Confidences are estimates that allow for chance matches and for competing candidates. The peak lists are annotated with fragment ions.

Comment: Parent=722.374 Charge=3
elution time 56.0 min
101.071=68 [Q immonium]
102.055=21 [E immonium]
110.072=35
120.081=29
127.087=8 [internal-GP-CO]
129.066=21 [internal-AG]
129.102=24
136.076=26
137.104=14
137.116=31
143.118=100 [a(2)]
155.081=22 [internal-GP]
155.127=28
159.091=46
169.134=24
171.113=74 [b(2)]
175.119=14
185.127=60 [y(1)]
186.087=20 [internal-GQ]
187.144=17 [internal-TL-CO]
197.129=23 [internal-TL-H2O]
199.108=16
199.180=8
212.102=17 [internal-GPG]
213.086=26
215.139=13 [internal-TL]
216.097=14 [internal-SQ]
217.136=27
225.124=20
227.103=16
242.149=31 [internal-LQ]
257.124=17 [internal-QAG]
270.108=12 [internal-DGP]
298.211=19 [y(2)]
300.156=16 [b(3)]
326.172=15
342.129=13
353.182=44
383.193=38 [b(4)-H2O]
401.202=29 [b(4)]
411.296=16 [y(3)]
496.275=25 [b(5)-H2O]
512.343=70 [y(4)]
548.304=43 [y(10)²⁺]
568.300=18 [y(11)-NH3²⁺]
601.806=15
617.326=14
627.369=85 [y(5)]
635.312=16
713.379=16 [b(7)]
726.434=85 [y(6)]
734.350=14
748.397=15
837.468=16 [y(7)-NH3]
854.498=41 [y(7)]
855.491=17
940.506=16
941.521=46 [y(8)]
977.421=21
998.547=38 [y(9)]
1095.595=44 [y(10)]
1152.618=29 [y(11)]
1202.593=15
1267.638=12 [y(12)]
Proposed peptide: AVETLQAGQDGPGSQVDTLLR[Label:13C(6)15N(4)]
Probability correct: 99%
Bond coverage: 16 of 20; Source protein: FLYWCH-type zinc finger-containing protein 1 (FLYWCH1, Q4VC44); Species: Homo sapiens

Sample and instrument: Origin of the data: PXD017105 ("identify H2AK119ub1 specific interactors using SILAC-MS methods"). Sampled organism(s): Homo sapiens. Sample conditions: strain: HEK293T; material: nuclear extract pull-down; extract: mononucleosome pull-down, in-gel digest; bait: H2AK119ub1 mononucleosome and unmodified H2A mononucleosome mixed. Enzymatic digestion was performed using trypsin. Instrument: Q Exactive (fragmentation by HCD).